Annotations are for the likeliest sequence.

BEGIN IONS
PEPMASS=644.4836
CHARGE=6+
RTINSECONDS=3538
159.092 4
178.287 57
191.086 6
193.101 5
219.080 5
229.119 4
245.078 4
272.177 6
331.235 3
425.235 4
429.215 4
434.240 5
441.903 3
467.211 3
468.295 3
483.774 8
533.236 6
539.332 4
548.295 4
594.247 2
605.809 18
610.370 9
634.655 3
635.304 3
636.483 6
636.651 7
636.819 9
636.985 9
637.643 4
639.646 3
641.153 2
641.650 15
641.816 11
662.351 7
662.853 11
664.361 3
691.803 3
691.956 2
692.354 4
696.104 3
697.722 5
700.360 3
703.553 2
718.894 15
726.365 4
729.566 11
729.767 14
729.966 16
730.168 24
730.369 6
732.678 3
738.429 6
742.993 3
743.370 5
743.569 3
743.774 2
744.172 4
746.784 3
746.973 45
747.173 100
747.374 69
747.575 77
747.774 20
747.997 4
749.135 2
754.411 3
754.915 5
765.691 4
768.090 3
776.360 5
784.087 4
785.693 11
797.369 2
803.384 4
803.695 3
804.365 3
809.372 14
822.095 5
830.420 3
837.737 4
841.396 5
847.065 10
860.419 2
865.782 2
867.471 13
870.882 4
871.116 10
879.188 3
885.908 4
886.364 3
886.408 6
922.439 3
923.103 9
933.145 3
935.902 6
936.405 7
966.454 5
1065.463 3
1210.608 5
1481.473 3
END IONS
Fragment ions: 331.235 is y3; 468.295 is y4; 539.332 is y5; 610.370 is y6; 738.429 is y7; 867.471 is y8; 434.240 is y8++; 483.774 is y9++; 548.295 is y10++; 1210.608 is y11; 605.809 is y11++; 662.351 is y12++; 441.903 is y12+++; 718.894 is y13++; 754.411 is y14++; 697.722 is y19+++; 822.095 is y22+++; 871.116 is y23+++; 933.145 is y24+++; 219.080 is b2; 1065.463 is b10; 533.236 is b10++; 886.364 is b15++; 935.902 is b16++; 747.997 is b19+++; 785.693 is b20+++; 809.372 is b21+++; 847.065 is b22+++; 923.103 is b24+++; 425.235 is y8-H2O++; 191.086 is a2; 641.650 is precursor-NH3^6; 159.092 is imm W; 641.816 is precursor-NH3^6 M+1; 662.853 is y12++ M+1; 754.915 is y14++ M+1; 936.405 is b16++ M+1
ID: MSMGHEVVGHWFN[+0.9840]EEVKENLALLDEVEQAAHALK
Certainty: high
Precursor error: +2.0 ppm | Intensity explained: 29% | Bonds covered: 19 of 33 | Measured neutral mass: 3860.858 Da

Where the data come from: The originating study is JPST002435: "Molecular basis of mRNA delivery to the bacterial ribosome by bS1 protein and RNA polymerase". In terms of species, the sample is from Escherichia coli. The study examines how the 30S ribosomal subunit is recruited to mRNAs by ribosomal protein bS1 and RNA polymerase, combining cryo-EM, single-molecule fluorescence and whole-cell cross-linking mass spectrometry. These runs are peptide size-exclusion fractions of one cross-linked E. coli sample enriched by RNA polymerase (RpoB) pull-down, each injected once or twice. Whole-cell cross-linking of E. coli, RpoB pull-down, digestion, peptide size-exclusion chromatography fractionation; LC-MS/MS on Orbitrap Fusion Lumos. The sample: fraction: peptide SEC fraction 5. Protease for the digest: trypsin. Data were collected with HCD fragmentation on Orbitrap Fusion Lumos.